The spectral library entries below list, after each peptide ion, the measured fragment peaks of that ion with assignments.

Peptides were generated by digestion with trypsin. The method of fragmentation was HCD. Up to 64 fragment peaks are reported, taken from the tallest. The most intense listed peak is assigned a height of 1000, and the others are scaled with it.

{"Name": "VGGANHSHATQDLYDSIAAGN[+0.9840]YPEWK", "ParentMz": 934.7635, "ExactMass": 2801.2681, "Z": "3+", "productMz": [110.072,120.081,129.102,130.087,136.076,147.113,159.092,175.120,201.125,214.119,225.767,227.104,229.120,244.092,244.165,333.194,345.140,413.184,462.243,466.724,510.218,521.752,530.748,536.255,539.231,559.289,579.261,579.758,588.264,630.803,636.297,644.808,645.801,717.825,722.352,726.340,732.346,742.337,760.349,774.856,783.849,809.853,813.365,818.362,827.368,831.383,860.895,862.560,874.921,893.413,894.399,896.435,917.422,926.407,965.438,1035.493,1036.479,1175.512,1176.510,1236.598,1288.601,1351.623,1352.617,1514.652], "RelativeIntensity": [122,79,247,96,220,125,75,75,74,57,110,121,59,53,53,253,76,87,47,66,49,48,56,48,51,620,121,128,1000,162,56,383,59,59,246,171,61,47,81,56,233,71,71,307,200,130,50,64,72,66,224,49,53,52,291,95,354,86,107,112,96,66,92,64], "label": ["imm(H)","","a2+","y1-NH3+","imm(Y)","y1+","imm(W)","","internal SI","b3+","","internal PE","internal DL","internal QD","","y2+","internal TQD","internal PEW","y3+","b10++","","b11-H2O++","b11++","b6+","","y4+","b12-H2O++","b12-NH3++","b12++","","b13-NH3++","b13++","","b14-NH3++","y5+","b14++","","b8-H2O+","b8+","b15-H2O++","b15++","","b9-H2O+","b16-H2O++","b16++","b9+","","","","","y7+","","","","y8+","","y9+","b12+","b12+ 13C","y11+","b13+","y12+","y12+ 13C",""]}
Confidence in the match: firm, 98%